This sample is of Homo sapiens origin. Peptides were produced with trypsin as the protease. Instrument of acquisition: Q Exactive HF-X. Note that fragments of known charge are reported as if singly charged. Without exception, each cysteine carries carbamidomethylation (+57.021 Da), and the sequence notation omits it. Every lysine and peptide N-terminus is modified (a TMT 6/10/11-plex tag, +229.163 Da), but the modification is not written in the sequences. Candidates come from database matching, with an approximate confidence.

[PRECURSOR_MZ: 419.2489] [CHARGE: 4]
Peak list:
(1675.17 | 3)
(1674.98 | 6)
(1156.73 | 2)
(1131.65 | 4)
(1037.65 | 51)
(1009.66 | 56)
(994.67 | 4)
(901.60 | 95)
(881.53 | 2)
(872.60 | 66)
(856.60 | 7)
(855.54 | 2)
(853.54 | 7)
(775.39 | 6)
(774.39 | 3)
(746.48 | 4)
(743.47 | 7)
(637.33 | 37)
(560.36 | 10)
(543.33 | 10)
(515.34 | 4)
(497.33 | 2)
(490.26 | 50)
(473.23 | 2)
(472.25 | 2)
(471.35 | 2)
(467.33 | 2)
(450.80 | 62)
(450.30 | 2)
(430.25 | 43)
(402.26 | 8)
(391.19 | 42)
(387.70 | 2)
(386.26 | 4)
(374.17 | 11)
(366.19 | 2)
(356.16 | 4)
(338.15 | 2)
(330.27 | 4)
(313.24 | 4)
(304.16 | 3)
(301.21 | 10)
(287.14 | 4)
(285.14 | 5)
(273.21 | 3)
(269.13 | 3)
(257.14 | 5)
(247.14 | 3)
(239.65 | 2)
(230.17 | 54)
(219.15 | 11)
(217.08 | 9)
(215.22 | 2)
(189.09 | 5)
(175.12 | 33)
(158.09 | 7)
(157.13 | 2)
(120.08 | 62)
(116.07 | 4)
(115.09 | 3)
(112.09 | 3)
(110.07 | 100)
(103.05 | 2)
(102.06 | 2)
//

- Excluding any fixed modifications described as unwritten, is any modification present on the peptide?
  No, there is none to report.

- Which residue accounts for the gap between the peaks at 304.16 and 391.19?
  The spacing of 87.03 matches serine (S), whose residue mass is 87.03.

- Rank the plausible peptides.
  AEIKHFVSER
Confidence: near certain, 99%

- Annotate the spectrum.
  175.12 = y1, 304.16 = y2, 391.19 = y3, 490.26 = y4, 637.33 = y5, 774.39 = y6, 387.70 = y6 2+, 1131.65 = y7, 301.21 = b1, 430.25 = b2, 543.33 = b3, 450.80 = b4 2+, 1037.65 = b5, 158.09 = y1-NH3, 287.14 = y2-NH3, 374.17 = y3-NH3, 472.25 = y4-H2O, 473.23 = y4-NH3, 273.21 = a1, 402.26 = a2, 515.34 = a3, 1009.66 = a5, 189.09 = internal-SE-CO, 217.08 = internal-SE, 219.15 = internal-FV-CO, 247.14 = internal-FV, 257.14 = internal-HF-CO, 285.14 = internal-HF, 471.35 = internal-IK, 102.06 = Imm-E, 110.07 = Imm-H, 112.09 = Imm-R-NH3, 120.08 = Imm-F, 230.17 = cleaved tag

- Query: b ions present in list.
  b1, b2, b3, b4 and b5.